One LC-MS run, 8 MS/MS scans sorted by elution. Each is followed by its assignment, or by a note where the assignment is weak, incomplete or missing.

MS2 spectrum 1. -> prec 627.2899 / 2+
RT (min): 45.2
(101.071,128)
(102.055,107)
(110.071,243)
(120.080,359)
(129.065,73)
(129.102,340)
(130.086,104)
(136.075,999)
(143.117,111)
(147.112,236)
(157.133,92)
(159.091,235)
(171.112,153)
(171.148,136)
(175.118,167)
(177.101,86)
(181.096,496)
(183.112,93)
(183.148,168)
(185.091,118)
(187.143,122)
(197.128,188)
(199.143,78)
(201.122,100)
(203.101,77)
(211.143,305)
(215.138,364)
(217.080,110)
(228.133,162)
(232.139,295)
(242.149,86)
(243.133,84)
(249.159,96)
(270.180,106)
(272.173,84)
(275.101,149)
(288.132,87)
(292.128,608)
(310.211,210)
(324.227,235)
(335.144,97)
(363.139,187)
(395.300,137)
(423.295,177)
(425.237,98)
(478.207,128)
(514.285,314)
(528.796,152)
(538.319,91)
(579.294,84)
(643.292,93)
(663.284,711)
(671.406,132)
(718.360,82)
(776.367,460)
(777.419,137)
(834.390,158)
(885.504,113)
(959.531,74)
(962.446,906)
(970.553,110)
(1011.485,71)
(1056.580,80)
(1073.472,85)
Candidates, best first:
1) YQWLGMQDGR | 99%
Modifications: none; Precursor mass error: -0.5 ppm; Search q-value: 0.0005; Neutral mass: 1252.565 Da
Peak assignments: 101.071 [Q immonium]; 136.075 [Y immonium]; 159.091 [W immonium]; 175.118 [y1]; 232.139 [y2]; 275.101 [b2-NH3]; 292.128 [b2]; 478.207 [b3]; 663.284 [y6]; 776.367 [y7]; 962.446 [y8]; 1073.472 [y9-NH3]

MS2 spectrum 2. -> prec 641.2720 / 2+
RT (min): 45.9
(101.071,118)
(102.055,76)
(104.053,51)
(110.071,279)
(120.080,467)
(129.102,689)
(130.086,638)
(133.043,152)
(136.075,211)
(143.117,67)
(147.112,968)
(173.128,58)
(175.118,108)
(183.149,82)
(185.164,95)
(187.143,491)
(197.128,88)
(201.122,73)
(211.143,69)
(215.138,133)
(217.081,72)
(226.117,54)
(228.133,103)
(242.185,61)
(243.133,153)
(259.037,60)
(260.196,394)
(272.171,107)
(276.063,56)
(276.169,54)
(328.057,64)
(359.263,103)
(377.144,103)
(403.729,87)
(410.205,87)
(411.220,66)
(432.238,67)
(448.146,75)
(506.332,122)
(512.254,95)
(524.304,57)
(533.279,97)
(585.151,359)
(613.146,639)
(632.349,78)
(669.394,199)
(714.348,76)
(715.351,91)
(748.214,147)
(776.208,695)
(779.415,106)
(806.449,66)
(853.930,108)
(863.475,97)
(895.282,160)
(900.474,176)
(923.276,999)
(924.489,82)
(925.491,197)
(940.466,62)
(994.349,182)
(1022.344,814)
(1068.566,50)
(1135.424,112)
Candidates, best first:
1) C(+39.99)DC(+57.02)GHYFVIK | 75%
2) none of these | 25%
Neutral mass: 1280.529 Da
Peak assignments: 110.071 [H immonium]; 120.080 [F immonium]; 129.102 [y1-H2O]; 130.086 [y1-NH3]; 133.043 [C(cam) immonium]; 136.075 [Y immonium]; 147.112 [y1]; 242.185 [y2-H2O]; 259.037 [b2]; 260.196 [y2]; 276.063 [int. DC(+57.02)]; 359.263 [y3]; 403.729 [y6 2+]; 410.205 [int. YFV]; 432.238 [y7 2+]; 506.332 [y4]; 512.254 [y8 2+]; 585.151 [a5]; 613.146 [b5]; 669.394 [y5]; 748.214 [a6]; 776.208 [b6]; 806.449 [y6]; 863.475 [y7]; 895.282 [a7]; 923.276 [b7]; 994.349 [a8]; 1022.344 [b8]; 1135.424 [b9]

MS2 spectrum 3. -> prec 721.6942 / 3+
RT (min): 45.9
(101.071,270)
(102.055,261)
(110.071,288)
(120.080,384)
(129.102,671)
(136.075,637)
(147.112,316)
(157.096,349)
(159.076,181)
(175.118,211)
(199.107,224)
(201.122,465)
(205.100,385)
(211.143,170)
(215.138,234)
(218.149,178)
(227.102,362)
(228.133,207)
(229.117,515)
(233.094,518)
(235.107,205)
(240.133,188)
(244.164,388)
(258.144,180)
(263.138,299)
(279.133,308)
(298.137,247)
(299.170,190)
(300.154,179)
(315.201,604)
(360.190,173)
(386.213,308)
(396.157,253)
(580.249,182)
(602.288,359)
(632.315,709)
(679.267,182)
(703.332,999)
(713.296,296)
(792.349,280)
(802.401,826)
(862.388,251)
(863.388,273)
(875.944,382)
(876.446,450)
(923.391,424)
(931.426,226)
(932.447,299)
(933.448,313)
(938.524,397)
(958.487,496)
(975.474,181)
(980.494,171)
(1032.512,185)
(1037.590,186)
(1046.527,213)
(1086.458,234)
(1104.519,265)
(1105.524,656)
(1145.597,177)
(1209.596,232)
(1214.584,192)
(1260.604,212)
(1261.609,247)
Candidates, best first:
1) GGPEAPLQGHISLTGDPTQMR via the M+1 peak | 60%
2) none of these | 40%
Neutral mass: 2162.061 Da (M+1 peak)
Peak assignments: 101.071 [Q immonium]; 102.055 [E immonium]; 110.071 [H immonium]; 175.118 [y1]; 632.315 [y5]; 875.944 [y16 2+]; 876.446 [y16 2+ 13C]; 1105.524 [y10]

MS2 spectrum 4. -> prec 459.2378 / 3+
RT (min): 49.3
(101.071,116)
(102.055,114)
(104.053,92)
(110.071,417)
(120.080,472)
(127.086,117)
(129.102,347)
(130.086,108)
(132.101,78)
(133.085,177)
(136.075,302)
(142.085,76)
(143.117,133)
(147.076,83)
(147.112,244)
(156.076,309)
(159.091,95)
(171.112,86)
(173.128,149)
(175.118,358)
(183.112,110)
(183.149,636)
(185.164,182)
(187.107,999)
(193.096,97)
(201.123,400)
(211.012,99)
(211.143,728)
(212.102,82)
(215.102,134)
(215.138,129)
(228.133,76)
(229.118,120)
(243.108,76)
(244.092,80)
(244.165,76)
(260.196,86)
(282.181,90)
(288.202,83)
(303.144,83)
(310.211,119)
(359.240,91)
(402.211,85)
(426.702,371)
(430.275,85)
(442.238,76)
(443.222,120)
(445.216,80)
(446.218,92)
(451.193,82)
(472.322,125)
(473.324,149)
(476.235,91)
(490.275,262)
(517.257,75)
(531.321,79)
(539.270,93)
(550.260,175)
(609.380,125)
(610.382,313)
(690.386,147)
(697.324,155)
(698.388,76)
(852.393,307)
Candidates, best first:
1) DVPLVPTDHVFH | 99%
Modifications: none; Precursor mass error: -1.2 ppm; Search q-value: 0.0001; Neutral mass: 1374.692 Da
Peak assignments: 110.071 [H immonium]; 120.080 [F immonium]; 156.076 [y1]; 187.107 [a2]; 215.102 [b2]; 303.144 [y2]; 310.211 [int. VPL]; 402.211 [y3]; 426.702 [y7 2+]; 451.193 [int. PTDH]; 476.235 [y8 2+]; 539.270 [y4]; 550.260 [int. PTDHV]; 697.324 [int. PTDHVF]; 852.393 [y7]

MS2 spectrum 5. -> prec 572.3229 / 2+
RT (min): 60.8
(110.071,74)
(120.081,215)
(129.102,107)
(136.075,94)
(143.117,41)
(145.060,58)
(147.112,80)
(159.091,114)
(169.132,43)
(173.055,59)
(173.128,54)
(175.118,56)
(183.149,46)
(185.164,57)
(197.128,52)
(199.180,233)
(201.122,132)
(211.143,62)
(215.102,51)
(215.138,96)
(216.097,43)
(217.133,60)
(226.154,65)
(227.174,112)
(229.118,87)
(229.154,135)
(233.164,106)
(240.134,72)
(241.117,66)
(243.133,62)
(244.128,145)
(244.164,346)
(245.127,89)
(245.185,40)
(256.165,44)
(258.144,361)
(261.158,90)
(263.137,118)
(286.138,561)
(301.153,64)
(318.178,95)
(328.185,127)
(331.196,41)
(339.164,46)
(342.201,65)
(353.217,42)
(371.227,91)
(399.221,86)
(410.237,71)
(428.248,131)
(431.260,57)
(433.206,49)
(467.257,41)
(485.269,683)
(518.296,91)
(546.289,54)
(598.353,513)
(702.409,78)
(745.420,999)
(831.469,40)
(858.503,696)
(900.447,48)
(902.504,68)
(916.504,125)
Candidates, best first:
1) N(+0.98)GIIFIGPSPK | 98%
Modifications: deamidation on N1; Precursor mass error: -2.0 ppm; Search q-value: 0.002; Neutral mass: 1142.631 Da
Peak assignments: 120.081 [F immonium]; 129.102 [y1-H2O]; 145.060 [a2]; 147.112 [y1]; 173.055 [b2]; 199.180 [int. II-CO]; 226.154 [y2-H2O]; 227.174 [int. II]; 233.164 [int. IF-CO]; 244.164 [y2]; 258.144 [a3]; 261.158 [int. IF]; 286.138 [b3]; 318.178 [int. FIG]; 331.196 [y3]; 339.164 [int. GPSP]; 371.227 [a4]; 399.221 [b4]; 410.237 [y4-H2O]; 428.248 [y4]; 431.260 [int. GIIF]; 467.257 [y5-H2O]; 485.269 [y5]; 518.296 [a5]; 546.289 [b5]; 598.353 [y6]; 745.420 [y7]; 858.503 [y8]

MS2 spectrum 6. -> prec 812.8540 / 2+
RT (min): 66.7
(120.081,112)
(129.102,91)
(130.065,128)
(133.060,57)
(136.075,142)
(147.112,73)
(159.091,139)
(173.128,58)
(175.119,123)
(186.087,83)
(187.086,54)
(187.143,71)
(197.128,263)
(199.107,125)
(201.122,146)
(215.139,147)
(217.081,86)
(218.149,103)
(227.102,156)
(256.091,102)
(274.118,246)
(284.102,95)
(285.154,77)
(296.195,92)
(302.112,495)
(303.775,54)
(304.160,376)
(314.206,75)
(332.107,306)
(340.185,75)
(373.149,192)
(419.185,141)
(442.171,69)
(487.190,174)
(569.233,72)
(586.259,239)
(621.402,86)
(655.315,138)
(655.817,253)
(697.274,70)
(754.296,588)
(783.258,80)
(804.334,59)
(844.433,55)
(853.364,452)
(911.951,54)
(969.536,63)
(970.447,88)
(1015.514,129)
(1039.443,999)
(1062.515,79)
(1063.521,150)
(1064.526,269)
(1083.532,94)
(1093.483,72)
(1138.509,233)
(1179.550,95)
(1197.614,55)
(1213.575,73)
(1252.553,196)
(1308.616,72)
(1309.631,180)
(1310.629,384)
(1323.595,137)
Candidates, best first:
1) DWANVWVGYDDER | 99%
Modifications: none; Precursor mass error: -1.2 ppm; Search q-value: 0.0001; Neutral mass: 1623.693 Da
Peak assignments: 136.075 [Y immonium]; 159.091 [W immonium]; 175.119 [y1]; 186.087 [int. AN]; 274.118 [a2]; 284.102 [b2-H2O]; 285.154 [int. ANV]; 302.112 [b2]; 304.160 [y2]; 373.149 [b3]; 419.185 [y3]; 487.190 [b4]; 569.233 [b5-NH3]; 586.259 [b5]; 697.274 [y5]; 754.296 [y6]; 804.334 [precursor-NH3 2+]; 853.364 [y7]; 1039.443 [y8]; 1138.509 [y9]; 1252.553 [y10]; 1323.595 [y11]

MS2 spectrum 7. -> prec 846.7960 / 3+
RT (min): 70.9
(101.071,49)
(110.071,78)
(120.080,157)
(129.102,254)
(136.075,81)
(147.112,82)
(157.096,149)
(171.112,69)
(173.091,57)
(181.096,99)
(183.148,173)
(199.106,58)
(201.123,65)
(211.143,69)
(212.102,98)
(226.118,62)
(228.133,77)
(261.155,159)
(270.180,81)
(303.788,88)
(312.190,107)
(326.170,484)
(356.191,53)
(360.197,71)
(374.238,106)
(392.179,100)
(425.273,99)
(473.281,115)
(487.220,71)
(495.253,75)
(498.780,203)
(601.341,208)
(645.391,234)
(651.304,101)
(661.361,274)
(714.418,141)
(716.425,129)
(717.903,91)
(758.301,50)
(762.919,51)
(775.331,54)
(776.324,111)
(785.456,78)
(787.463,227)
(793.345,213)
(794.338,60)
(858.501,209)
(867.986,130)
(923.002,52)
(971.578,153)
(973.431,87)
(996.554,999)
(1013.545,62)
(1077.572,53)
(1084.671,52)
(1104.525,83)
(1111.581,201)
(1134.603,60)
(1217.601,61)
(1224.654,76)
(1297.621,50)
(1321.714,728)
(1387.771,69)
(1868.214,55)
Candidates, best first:
1) GVLNQYQPLHSTDILAAAGTLINK via the M+1 peak | 98%
Modifications: none; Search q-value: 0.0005; Neutral mass: 2537.366 Da (M+1 peak)
Peak assignments: 101.071 [Q immonium]; 110.071 [H immonium]; 129.102 [a2]; 136.075 [Y immonium]; 147.112 [y1]; 157.096 [b2]; 261.155 [y2]; 270.180 [b3]; 356.191 [int. LNQ]; 374.238 [y3]; 495.253 [b5-NH3]; 645.391 [y6]; 651.304 [int. PLHSTD]; 716.425 [y7]; 762.919 [y15 2+]; 787.463 [y8]; 858.501 [y9]; 867.986 [y17 2+]; 923.002 [y18-H2O 2+]; 971.578 [y10]; 1013.545 [b9]; 1077.572 [y20 2+]; 1084.671 [y11]; 1134.603 [y21 2+]; 1387.771 [y14]

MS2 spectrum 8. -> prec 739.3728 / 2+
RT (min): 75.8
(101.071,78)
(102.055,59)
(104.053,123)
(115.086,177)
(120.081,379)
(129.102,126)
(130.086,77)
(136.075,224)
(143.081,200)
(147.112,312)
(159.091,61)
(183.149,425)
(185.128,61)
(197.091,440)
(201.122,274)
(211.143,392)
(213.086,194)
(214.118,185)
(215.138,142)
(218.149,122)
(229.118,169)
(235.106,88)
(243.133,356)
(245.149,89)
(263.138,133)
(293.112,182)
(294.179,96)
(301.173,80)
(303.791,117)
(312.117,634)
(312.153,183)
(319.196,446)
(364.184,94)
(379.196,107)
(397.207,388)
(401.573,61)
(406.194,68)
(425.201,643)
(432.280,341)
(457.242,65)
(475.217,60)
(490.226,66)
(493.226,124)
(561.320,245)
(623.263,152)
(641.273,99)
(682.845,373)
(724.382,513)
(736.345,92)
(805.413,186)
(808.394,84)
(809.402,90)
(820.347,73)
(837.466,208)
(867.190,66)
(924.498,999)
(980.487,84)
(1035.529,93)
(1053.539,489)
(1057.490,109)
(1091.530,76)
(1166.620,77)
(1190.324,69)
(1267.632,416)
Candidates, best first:
1) VN(-17.03)DLESLYEITAK | 65%
2) none of these | 35%
Neutral mass: 1476.731 Da
Peak assignments: 102.055 [E immonium]; 129.102 [y1-H2O]; 130.086 [y1-NH3]; 136.075 [Y immonium]; 147.112 [y1]; 197.091 [b2]; 201.122 [y2-NH3]; 215.138 [int. IT]; 218.149 [y2]; 229.118 [int. DL]; 243.133 [int. LE]; 293.112 [int. YE]; 312.117 [b3]; 319.196 [y3]; 364.184 [int. SLY]; 397.207 [a4]; 406.194 [int. LYE]; 425.201 [b4]; 432.280 [y4]; 493.226 [int. ESLY]; 561.320 [y5]; 623.263 [b6-H2O]; 641.273 [b6]; 724.382 [y6]; 736.345 [b7-H2O]; 837.466 [y7]; 924.498 [y8]; 1035.529 [y9-H2O]; 1053.539 [y9]; 1166.620 [y10]

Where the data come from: The biological material was derived from Actinia fragacea. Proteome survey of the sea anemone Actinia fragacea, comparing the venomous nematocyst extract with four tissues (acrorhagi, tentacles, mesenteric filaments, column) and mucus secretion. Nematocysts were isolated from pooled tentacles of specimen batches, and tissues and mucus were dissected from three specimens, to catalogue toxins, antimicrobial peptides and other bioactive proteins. Conditions of this sample: extract: SDT buffer protein extract, trypsin digest. Proteolytic enzyme: trypsin. Instrument and fragmentation method: Q Exactive HF, HCD.